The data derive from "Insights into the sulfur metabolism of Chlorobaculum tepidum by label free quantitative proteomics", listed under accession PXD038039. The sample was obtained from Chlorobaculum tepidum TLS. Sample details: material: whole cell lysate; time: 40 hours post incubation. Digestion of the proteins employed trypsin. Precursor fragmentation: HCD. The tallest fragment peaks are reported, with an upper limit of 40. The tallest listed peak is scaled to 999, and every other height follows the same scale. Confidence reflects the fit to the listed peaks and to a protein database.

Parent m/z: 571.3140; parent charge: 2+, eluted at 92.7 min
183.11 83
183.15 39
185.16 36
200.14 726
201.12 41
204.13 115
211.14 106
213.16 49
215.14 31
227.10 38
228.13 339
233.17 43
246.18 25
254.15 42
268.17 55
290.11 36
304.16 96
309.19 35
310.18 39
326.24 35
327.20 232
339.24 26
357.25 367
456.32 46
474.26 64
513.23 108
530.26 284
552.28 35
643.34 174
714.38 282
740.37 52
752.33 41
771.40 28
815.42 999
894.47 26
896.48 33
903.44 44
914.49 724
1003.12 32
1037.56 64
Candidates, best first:
1) NLVTALPEER: 0.99
Modifications: none
Calculated monoisotopic mass: 1140.6139 Da
Error: -0.4 ppm
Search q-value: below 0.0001
Protein: Cell shape-determining protein MreB (mreB-1, Q8KEY5)
Taxon: Chlorobaculum tepidum
Assigned peaks: 183.11 [internal-VT-H2O], 183.15 [internal-LP-CO], 185.16 [internal-LV-CO], 200.14 [a2], 201.12 [internal-VT], 211.14 [internal-LP], 213.16 [internal-LV], 227.10 [internal-PE], 228.13 [b2], 304.16 [y2], 309.19 [b3-H2O], 310.18 [b3-NH3], 327.20 [b3], 513.23 [y4-NH3], 530.26 [y4], 643.34 [y5], 714.38 [y6], 815.42 [y7], 896.48 [y8-H2O], 914.49 [y8]